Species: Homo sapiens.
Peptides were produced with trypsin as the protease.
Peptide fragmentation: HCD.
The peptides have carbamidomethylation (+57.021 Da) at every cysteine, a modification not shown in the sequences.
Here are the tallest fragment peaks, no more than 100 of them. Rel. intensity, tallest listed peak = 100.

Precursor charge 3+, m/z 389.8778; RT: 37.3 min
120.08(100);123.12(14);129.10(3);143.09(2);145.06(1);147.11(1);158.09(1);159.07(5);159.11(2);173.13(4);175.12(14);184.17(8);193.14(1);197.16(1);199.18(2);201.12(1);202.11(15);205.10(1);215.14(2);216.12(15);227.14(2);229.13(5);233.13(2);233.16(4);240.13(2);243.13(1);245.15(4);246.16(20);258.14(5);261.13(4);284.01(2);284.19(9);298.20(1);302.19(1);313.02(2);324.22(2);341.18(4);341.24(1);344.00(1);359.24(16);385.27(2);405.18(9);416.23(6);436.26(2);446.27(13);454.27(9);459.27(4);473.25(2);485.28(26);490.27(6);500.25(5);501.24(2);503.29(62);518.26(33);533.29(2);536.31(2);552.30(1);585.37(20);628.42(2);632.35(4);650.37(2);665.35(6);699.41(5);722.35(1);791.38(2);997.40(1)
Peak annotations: y1 +R = 175.12 | y2 +A = 246.16 | y3 +L = 359.24 | y4 +S = 446.27 | y5 +G = 503.29 | y6 +F = 650.37 | b2 +KE = 258.14 | b3 +M[+15.9949] = 405.18 | b4 +L = 518.26 | b6 +FG = 722.35 | y1-NH3 = 158.09 | y2-NH3 = 229.13 | y5-H2O = 485.28 | y6-H2O = 632.35 | b2-H2O = 240.13 | b3-CH4SO = 341.18 | b4-CH4SO = 454.27 | b4-H2O = 500.25 | b4-NH3 = 501.24 | b7-H2O = 791.38 | a4 = 490.27 | GS internal = 145.06 | SL-CO internal = 173.13 | SL internal = 201.12 | FG internal = 205.10 | M[+15.9949]L-CO internal = 233.13 | M[+15.9949]L internal = 261.13 | immonium F = 120.08
Sequence: KEM[+15.9949]LFGSLAR
Confidence in the match: 0.99
Theoretical neutral mass: 1166.6118 Da; Explained intensity: 69%; Bonds covered: 8 of 9; Taxon: Homo sapiens; Neutral mass: 1166.612 Da; Order not fixed by the main ion series: K1-E2